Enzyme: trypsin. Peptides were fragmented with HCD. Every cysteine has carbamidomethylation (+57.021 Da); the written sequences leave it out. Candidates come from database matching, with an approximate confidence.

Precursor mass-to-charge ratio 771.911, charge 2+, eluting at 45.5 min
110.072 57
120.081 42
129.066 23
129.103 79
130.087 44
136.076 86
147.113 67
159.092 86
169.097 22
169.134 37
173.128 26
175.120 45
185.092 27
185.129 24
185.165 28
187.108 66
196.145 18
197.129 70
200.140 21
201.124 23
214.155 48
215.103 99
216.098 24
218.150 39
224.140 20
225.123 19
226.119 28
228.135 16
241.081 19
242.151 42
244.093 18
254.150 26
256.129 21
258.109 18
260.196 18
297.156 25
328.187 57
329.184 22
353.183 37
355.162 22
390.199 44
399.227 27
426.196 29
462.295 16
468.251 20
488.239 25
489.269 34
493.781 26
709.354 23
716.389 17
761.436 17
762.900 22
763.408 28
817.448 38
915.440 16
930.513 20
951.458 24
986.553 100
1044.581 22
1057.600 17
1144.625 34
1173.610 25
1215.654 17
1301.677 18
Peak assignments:
129.103	y_1-H2O
130.087	y_1-NH3
147.113	y_1
200.140	y_2-H2O
201.124	y_2-NH3
214.155	a_2
218.150	y_2
224.140	b_2-H2O
225.123	b_2-NH3
242.151	b_2
244.093	int GDA
329.184	int NIT
353.183	b_3-NH3
390.199	y_4
489.269	y_5
709.354	b_6-NH3
716.389	y_7
762.900	p-H2O²⁺
763.408	p-NH3²⁺
817.448	y_8
930.513	y_9
1044.581	y_10
1173.610	y_11
1301.677	y_12
Interpretation: QLQENITNIVGDAK [very high, 99%]
Theoretical neutral mass: 1541.8049 Da | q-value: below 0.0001 | Neutral mass: 1541.807 Da